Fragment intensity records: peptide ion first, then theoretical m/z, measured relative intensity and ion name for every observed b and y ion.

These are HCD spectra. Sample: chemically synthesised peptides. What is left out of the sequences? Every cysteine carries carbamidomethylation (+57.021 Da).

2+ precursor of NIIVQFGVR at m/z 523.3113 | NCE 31
175.119[100] "y1"
228.134[22] "b2"
239.642[1] "y4^2"
274.187[6] "y2"
331.209[65] "y3"
341.218[12] "b3"
478.277[7] "y4"
606.336[7] "y5"
705.404[19] "y6"
818.488[28] "y7"

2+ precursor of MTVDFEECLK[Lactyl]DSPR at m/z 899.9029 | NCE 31
175.119[100] "y1"
233.095[52] "b2"
272.172[64] "y2"
332.164[16] "b3"
359.204[89] "y3"
447.191[33] "b4"
474.231[62] "y4"
538.756[21] "y8^2"
674.347[27] "y5"
676.811[9] "y10^2"
720.805[10] "b11^2"
734.325[6] "y11^2"
783.859[2] "y12^2"
787.431[44] "y6"
834.383[10] "y13^2"
947.461[17] "y7"
1012.375[3] "b8"
1125.459[2] "b9"
1205.547[4] "y9"
1527.634[2] "b12"
1566.710[4] "y12"

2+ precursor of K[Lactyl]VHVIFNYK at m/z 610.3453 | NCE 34
147.113[52] "y1"
300.192[23] "b2"
310.176[50] "y2"
424.219[28] "y3"
437.251[100] "b3"
455.761[3] "b7^2"
460.753[91] "y7^2"
510.287[6] "y8^2"
536.319[61] "b4"
571.287[49] "y4"
649.403[53] "b5"
684.372[75] "y5"
783.440[59] "y6"
796.472[35] "b6"
910.515[39] "b7"
920.499[71] "y7"
1019.567[12] "y8"
1073.578[7] "b8"

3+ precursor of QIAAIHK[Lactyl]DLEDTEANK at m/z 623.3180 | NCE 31
131.081[12] "y2^2"
147.113[77] "y1"
242.150[31] "b2"
261.156[42] "y2"
281.645[1] "y5^2"
313.187[22] "b3"
332.193[49] "y3"
339.159[5] "y6^2"
461.235[28] "y4"
562.283[49] "y5"
596.322[9] "b10^2"
617.794[2] "y10^2"
634.367[10] "b6"
653.836[2] "b11^2"
677.310[81] "y6"
686.323[51] "y11^2"
742.865[23] "y12^2"
778.384[28] "y13^2"
806.353[63] "y7"
813.902[100] "y14^2"
834.483[3] "b7"
861.421[6] "b15^2"
919.437[32] "y8"
949.510[3] "b8"
1034.464[26] "y9"
1062.594[3] "b9"
1234.580[29] "y10"
1371.639[6] "y11"

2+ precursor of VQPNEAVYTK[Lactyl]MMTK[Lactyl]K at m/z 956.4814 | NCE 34
147.113[11] "y1"
228.134[41] "b2"
347.229[31] "y2"
448.277[35] "y3"
579.317[27] "y4"
710.358[31] "y5"
842.918[12] "y13^2"
910.474[28] "y6"
1011.521[51] "y7"
1174.585[100] "y8"
1273.653[49] "y9"
1344.690[37] "y10"
1473.733[19] "y11"
1587.776[11] "y12"
1684.828[46] "y13"

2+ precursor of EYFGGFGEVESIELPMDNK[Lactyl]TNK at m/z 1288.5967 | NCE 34
147.113[3] "y1"
261.156[5] "y2"
293.113[7] "b2"
362.203[8] "y3"
440.182[2] "b3"
554.225[3] "b5"
562.320[9] "y4"
676.362[22] "y5"
758.314[3] "b7"
791.389[11] "y6"
887.357[3] "b8"
922.430[5] "y7"
986.425[4] "b9"
1019.483[100] "y8"
1132.567[22] "y9"
1261.609[20] "y10"
1374.693[8] "y11"
1461.725[13] "y12"
1590.768[8] "y13"
1689.836[4] "y14"
1875.900[3] "y16"

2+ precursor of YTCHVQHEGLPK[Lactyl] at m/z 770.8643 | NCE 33
110.071[55] "Imm-H"
265.118[26] "b2"
558.793[49] "y9^2"
615.335[58] "y5"
638.809[13] "y10^2"
661.801[54] "b11^2"
752.394[58] "y6"
880.452[43] "y7"
979.521[100] "y8"
1116.580[76] "y9"